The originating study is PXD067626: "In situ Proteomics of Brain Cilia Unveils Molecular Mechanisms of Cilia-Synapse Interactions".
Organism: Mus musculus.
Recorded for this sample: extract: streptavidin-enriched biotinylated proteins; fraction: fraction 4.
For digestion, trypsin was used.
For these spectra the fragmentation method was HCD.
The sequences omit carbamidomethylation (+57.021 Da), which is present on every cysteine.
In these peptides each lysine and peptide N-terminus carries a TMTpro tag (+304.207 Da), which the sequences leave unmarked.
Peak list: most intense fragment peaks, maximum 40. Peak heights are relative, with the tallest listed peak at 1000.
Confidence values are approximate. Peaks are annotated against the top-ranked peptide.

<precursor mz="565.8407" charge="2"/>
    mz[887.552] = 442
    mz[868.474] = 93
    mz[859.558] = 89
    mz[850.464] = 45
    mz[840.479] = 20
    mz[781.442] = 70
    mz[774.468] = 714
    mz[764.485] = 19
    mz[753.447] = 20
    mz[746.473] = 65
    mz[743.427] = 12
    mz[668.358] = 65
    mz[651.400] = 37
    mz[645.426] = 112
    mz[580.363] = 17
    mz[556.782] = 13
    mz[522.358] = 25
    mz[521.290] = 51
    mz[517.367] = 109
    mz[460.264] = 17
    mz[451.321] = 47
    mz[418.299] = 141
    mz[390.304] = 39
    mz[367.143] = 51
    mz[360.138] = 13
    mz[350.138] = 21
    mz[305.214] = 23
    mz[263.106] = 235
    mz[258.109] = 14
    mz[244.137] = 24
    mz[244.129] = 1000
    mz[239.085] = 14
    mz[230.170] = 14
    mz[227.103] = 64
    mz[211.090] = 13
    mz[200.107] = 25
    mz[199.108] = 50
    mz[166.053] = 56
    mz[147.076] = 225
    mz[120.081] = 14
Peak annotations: 244.129 -> y2, 774.468 -> b4, 887.552 -> b5, 147.076 -> y1, 418.299 -> b1, 645.426 -> b3, 517.367 -> b2, 859.558 -> a5, 746.473 -> a4, 227.103 -> y2-17, 390.304 -> a1, 305.214 -> whole tag, 258.109 -> int. QE
Interpretation: IVQEIPQ (confidence 0.98)
Mods: only the fixed ones; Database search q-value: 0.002; From protein: Neutral cholesterol ester hydrolase 1 (Nceh1, Q8BLF1); Position in protein: 312-318; Cleavage: one end was not made by the enzyme